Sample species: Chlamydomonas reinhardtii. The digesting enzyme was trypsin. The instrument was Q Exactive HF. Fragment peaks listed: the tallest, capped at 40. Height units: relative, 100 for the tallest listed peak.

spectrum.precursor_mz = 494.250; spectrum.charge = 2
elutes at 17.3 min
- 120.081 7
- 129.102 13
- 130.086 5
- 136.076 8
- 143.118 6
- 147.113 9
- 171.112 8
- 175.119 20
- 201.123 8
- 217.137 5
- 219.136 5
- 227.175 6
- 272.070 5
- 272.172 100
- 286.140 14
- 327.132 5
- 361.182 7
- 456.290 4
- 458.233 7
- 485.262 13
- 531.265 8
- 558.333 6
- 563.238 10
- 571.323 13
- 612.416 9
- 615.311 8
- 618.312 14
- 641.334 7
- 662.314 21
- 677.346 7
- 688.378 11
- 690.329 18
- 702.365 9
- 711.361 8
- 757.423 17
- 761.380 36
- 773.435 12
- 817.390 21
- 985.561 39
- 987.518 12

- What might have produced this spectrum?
  VADMLADPR [very high]

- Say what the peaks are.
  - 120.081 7 n/a
- 129.102 13 n/a
- 130.086 5 n/a
- 136.076 8 n/a
- 143.118 6 a2
- 147.113 9 n/a
- 171.112 8 b2
- 175.119 20 y1
- 201.123 8 n/a
- 217.137 5 n/a
- 219.136 5 n/a
- 227.175 6 n/a
- 272.070 5 n/a
- 272.172 100 y2
- 286.140 14 b3
- 327.132 5 n/a
- 361.182 7 n/a
- 456.290 4 n/a
- 458.233 7 y4
- 485.262 13 n/a
- 531.265 8 n/a
- 558.333 6 n/a
- 563.238 10 n/a
- 571.323 13 y5
- 612.416 9 n/a
- 615.311 8 n/a
- 618.312 14 n/a
- 641.334 7 n/a
- 662.314 21 n/a
- 677.346 7 n/a
- 688.378 11 n/a
- 690.329 18 n/a
- 702.365 9 y6
- 711.361 8 n/a
- 757.423 17 n/a
- 761.380 36 n/a
- 773.435 12 n/a
- 817.390 21 y7
- 985.561 39 n/a
- 987.518 12 n/a

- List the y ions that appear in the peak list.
  y1, y2, y4, y5, y6 and y7.